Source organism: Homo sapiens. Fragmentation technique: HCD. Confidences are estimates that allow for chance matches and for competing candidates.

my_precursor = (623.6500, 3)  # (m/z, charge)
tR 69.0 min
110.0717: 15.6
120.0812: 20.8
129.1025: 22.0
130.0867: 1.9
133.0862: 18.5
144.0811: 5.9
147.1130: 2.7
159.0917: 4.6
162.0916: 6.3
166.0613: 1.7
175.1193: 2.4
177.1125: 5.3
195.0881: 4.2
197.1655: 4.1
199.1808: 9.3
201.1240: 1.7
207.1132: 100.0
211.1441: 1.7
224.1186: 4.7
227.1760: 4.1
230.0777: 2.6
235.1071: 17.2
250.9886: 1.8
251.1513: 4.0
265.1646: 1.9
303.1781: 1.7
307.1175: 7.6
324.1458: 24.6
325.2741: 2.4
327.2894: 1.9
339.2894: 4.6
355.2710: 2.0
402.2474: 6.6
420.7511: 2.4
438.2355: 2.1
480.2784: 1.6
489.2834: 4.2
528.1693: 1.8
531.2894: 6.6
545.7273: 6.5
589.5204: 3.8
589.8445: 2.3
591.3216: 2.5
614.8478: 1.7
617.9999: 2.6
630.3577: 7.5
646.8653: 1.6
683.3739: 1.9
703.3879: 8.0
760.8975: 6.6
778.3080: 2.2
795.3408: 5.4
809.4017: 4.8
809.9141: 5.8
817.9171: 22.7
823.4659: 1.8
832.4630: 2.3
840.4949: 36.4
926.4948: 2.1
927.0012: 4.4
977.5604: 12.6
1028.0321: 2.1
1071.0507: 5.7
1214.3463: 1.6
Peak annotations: immonium H at 110.0717, immonium F at 120.0812, y1 at 175.1193, int. SI at 201.1240, a2 at 207.1132, int. PL at 211.1441, int. ND at 230.0777, b2 at 235.1071, int. IH at 251.1513, y2 at 303.1781, y3 at 402.2474, y7^2+ at 420.7511, y8-H2O^2+ at 480.2784, y8^2+ at 489.2834, y4 at 531.2894, y5 at 630.3577, y12^2+ at 703.3879, y13^2+ at 760.8975, y14-NH3^2+ at 809.4017, y14^2+ at 817.9171, y7-NH3 at 823.4659, y7 at 840.4949, y8 at 977.5604
ID: SFNDNNSIHPLVEVQR (99%)
Chemical formula: C80H125N25O27
Bonds covered: 10 of 15
Protein match: Diphthine methyltransferase (DPH7, Q9BTV6)
Residues: 70-85
Taxon: Homo sapiens
Precursor neutral mass: 1867.928 Da